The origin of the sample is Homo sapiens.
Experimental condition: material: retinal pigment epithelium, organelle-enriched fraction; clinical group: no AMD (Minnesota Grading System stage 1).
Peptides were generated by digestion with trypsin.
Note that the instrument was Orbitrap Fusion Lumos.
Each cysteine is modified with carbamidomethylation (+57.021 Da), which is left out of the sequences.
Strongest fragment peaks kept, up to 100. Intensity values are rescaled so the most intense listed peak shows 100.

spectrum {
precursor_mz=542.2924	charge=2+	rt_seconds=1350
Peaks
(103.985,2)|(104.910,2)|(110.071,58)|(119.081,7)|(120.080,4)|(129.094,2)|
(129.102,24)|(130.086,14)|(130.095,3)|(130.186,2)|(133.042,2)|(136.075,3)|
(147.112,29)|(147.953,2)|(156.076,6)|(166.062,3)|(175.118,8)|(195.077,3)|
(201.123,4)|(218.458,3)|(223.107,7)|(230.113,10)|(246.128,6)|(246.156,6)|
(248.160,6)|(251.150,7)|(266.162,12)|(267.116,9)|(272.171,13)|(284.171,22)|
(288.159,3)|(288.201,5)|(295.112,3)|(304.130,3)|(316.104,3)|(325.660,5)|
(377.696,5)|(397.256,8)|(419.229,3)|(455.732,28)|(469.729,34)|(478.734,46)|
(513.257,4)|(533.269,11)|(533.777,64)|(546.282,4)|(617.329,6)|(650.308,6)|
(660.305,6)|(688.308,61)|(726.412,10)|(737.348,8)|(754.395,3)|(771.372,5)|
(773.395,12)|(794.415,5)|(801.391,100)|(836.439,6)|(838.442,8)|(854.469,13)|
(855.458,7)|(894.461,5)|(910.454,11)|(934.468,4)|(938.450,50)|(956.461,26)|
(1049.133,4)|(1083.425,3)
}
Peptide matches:
1. TQQHLEVTK: 98%
Modifications: none | Formula: C46H78N14O16 | Monoisotopic mass: 1082.5720 Da | Mass error: -1.6 ppm | Cleavages seen: 5 of 8 | Taxon: Homo sapiens | Measured neutral mass: 1082.570 Da | Residues the ladder does not order: T1-Q2, H4-E6
Ion assignments: 110.071 = H immonium, 129.102 = y(1)-18, 130.086 = y(1)-17, 147.112 = y(1), 230.113 = b(2), 248.160 = y(2), 419.229 = y(7)-17^2+, 533.777 = precursor-17^2+, 726.412 = y(6), 737.348 = b(6), 854.469 = y(7)